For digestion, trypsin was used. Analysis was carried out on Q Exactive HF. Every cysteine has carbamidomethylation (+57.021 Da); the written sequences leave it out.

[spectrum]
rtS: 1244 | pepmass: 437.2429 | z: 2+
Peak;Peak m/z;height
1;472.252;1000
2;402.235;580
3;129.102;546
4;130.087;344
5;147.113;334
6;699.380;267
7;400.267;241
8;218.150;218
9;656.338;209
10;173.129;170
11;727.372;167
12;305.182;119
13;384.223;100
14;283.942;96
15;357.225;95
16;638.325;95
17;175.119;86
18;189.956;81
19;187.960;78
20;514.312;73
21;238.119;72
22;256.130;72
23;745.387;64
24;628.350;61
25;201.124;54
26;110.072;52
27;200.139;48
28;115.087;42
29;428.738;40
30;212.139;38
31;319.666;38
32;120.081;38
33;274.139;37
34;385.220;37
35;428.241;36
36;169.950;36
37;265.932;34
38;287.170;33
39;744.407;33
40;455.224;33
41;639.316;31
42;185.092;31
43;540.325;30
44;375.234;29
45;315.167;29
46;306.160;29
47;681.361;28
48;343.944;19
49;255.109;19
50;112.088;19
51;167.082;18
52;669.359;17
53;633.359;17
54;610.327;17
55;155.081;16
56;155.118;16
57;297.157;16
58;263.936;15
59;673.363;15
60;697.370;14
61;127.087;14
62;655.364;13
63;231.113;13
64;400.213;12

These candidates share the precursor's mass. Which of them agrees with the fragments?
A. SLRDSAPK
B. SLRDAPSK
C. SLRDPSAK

The answer is C.

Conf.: 0.99
Labelled peaks: 472.252: b4, 402.235: y4, 129.102: y1-H2O, 130.087: y1-NH3, 147.113: y1, 699.380: a7, 218.150: y2, 656.338: b6, 173.129: a2, 727.372: b7, 305.182: y3, 384.223: y4-H2O, 357.225: b3, 638.325: b6-H2O, 238.119: int. PSA-H2O, 256.130: int. PSA, 201.124: b2, 200.139: y2-H2O, 319.666: b6-H2O²⁺, 385.220: int. LRD, 428.241: p-H2O²⁺, 287.170: y3-H2O, 455.224: b4-NH3, 639.316: b6-NH3, 185.092: int. PS, 112.088: immonium R-NH3, 167.082: int. PS-H2O, 673.363: y6